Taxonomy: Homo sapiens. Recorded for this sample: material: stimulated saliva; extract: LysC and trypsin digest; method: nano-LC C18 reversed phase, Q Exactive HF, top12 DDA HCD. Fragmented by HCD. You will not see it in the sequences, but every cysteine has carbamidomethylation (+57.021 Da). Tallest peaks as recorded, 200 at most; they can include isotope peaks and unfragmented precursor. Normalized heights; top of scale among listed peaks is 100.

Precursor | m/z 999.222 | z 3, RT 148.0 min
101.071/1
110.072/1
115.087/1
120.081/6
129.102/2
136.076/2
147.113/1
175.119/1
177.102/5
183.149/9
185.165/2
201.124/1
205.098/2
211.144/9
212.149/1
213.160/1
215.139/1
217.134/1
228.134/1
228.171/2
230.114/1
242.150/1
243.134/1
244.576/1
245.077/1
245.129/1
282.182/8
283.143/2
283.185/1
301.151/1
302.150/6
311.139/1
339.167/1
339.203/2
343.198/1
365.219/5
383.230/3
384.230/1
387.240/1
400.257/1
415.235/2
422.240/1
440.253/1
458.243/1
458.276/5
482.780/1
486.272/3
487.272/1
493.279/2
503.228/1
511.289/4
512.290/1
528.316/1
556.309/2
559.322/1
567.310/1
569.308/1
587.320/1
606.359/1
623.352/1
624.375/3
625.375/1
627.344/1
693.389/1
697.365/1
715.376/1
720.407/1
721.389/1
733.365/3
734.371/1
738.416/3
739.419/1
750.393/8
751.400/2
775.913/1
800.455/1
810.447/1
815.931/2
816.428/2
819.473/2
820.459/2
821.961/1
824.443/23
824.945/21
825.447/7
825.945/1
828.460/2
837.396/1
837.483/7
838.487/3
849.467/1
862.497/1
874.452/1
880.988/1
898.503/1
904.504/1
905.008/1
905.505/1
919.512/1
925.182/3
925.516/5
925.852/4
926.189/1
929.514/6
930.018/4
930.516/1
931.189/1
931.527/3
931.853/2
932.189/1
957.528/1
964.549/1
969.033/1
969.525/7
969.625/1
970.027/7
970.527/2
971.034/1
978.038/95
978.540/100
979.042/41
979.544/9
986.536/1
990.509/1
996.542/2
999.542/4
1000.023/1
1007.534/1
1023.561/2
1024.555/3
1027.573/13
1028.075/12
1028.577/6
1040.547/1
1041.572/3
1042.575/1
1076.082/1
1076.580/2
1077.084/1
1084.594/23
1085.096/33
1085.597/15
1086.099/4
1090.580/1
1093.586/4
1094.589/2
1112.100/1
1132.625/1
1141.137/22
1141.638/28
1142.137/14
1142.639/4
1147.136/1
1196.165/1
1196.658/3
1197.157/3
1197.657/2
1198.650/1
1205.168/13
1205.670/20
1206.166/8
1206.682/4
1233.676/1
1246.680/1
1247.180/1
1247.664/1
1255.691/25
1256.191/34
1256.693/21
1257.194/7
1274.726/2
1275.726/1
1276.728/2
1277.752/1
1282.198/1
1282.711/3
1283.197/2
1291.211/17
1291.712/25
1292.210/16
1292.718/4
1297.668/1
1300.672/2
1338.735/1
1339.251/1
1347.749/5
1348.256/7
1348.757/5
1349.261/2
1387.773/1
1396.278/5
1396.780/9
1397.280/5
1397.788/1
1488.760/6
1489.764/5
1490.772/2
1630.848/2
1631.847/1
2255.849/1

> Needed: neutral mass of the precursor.
The expression (m/z − 1.00728) × 3 evaluates to 2994.644 Da.

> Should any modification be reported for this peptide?
No.

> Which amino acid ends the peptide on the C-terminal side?
Phenylalanine, F.

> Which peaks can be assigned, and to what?
y6 at 750.39 | y7 at 849.47 | y9 at 1093.59 | y11 at 1297.67 | y13 2+ at 775.91 | y14 2+ at 824.44 | y15 2+ at 880.99 | y16 2+ at 929.51 | y17 2+ at 978.04 | y18 2+ at 1027.57 | y19 2+ at 1084.59 | y20 2+ at 1141.14 | y21 2+ at 1205.17 | y22 2+ at 1255.69 | y23 2+ at 1291.21 | y24 2+ at 1347.75 | y25 2+ at 1396.28 | y25 3+ at 931.19 | b2 at 205.10 | b3 at 302.15 | b4 at 415.24 | b5 at 486.27 | b6 at 587.32 | b7 at 715.38 | b8 at 828.46 | b10 at 1041.57 | y6-NH3 at 733.37 | y14-NH3 at 1630.85 | y14-NH3 2+ at 815.93 | y17-H2O 2+ at 969.03 | y17-NH3 2+ at 969.53 | y19-NH3 2+ at 1076.08 | y20-NH3 2+ at 1132.63 | y21-H2O 2+ at 1196.17 | y21-NH3 2+ at 1196.66 | y22-H2O 2+ at 1246.68 | y23-H2O 2+ at 1282.20 | y24-H2O 2+ at 1338.74 | y25-NH3 2+ at 1387.77 | b6-H2O at 569.31 | b7-H2O at 697.37 | b8-H2O at 810.45 | b10-H2O at 1023.56 | b10-NH3 at 1024.56 | a2 at 177.10 | a4 at 387.24 | a5 at 458.28 | a6 at 559.32 | int. PL-CO at 183.15 | int. PL at 211.14 | int. FP-CO at 217.13 | int. LN at 228.13 | int. TQ at 230.11 | int. QL at 242.15 | int. FP at 245.13 | int. PLA at 282.18 | int. ATQ-H2O at 283.14 | int. ATQ at 301.15 | int. TQL at 343.20 | int. PLAT at 383.23 | int. PLATQ at 511.29 | int. PLATQL at 624.38 | immonium Q at 101.07 | immonium F at 120.08 | int. PL iso1 at 212.15 | int. PLA iso1 at 283.19 | int. PLAT iso1 at 384.23 | b5 iso1 at 487.27 | int. PLATQ iso1 at 512.29 | int. PLATQL iso1 at 625.38 | y6-NH3 iso1 at 734.37 | y6 iso1 at 751.40 | y14-NH3 2+ iso1 at 816.43 | y14 2+ iso1 at 824.95 | y14 2+ iso2 at 825.45 | y14 2+ iso3 at 825.95 | y16 2+ iso1 at 930.02 | y16 2+ iso2 at 930.52 | y25 3+ iso1 at 931.53 | y25 3+ iso2 at 931.85 | y25 3+ iso3 at 932.19 | y17-NH3 2+ iso1 at 970.03 | y17-NH3 2+ iso2 at 970.53 | y17-NH3 2+ iso3 at 971.03 | y17 2+ iso1 at 978.54 | y17 2+ iso2 at 979.04 | y17 2+ iso3 at 979.54 | y18 2+ iso1 at 1028.08 | y18 2+ iso2 at 1028.58 | b10 iso1 at 1042.58 | y19-NH3 2+ iso1 at 1076.58 | y19-NH3 2+ iso2 at 1077.08 | y19 2+ iso1 at 1085.10 | y19 2+ iso2 at 1085.60 | y19 2+ iso3 at 1086.10 | y9 iso1 at 1094.59 | y20 2+ iso1 at 1141.64 | y20 2+ iso2 at 1142.14 | y20 2+ iso3 at 1142.64 | y21-NH3 2+ iso1 at 1197.16 | y21-NH3 2+ iso2 at 1197.66 | y21 2+ iso1 at 1205.67 | y21 2+ iso2 at 1206.17 | y22-H2O 2+ iso1 at 1247.18 | y22 2+ iso1 at 1256.19 | y22 2+ iso2 at 1256.69 | y22 2+ iso3 at 1257.19 | y23 2+ iso1 at 1291.71 | y23 2+ iso2 at 1292.21 | y23 2+ iso3 at 1292.72 | y24 2+ iso1 at 1348.26 | y24 2+ iso2 at 1348.76 | y24 2+ iso3 at 1349.26 | y25 2+ iso1 at 1396.78 | y25 2+ iso2 at 1397.28 | y25 2+ iso3 at 1397.79 | y14-NH3 iso1 at 1631.85

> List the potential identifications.
1. GFPLATQLNVPPLPPRGFPFVPPSRFF	99%